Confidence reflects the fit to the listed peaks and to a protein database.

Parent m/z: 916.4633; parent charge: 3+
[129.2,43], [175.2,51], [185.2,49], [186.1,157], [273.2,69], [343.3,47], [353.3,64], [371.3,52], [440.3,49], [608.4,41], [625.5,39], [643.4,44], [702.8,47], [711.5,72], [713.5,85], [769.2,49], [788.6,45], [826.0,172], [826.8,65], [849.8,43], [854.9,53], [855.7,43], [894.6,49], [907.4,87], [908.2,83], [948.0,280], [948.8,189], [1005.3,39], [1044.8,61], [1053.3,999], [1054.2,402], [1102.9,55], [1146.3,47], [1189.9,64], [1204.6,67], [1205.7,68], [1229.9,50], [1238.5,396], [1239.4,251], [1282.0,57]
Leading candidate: NASPSSVPIAC[+57.0215]IEAGNEHSLPNLTLR, probability 0.90
Elemental formula: C116H191N35O40S
Calculated mass: 2746.3708 Da
Error: -1.0 ppm
Bonds covered: 10 of 25
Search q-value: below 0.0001
Precursor neutral mass: 2746.368 Da
Residues whose order the peaks leave open: N1-A2, P8-I9, A10-E13, A14-L20, P21-L25
Interpreted peaks:
175.2  y(1)
186.1  b(2)
273.2  b(3)
353.3  b(4)-NH3
440.3  b(5)-NH3
625.5  b(7)-H2O
643.4  b(7)
711.5  y(13)++
713.5  y(6)
826.0  y(23)+++
907.4  b(10)-NH3
948.0  y(17)++
1053.3  y(19)++
1102.9  y(20)++
1146.3  y(21)++
1189.9  y(22)++
1238.5  y(23)++
1282.0  y(24)++

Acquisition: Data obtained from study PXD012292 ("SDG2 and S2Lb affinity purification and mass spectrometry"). Taxonomy: Arabidopsis thaliana. The sample: material: seedlings; time: 10 days old. Peptides were produced with trypsin as the protease. The mass spectrometer used for acquisition was Orbitrap Fusion. Fragment tolerance: 0.5 m/z.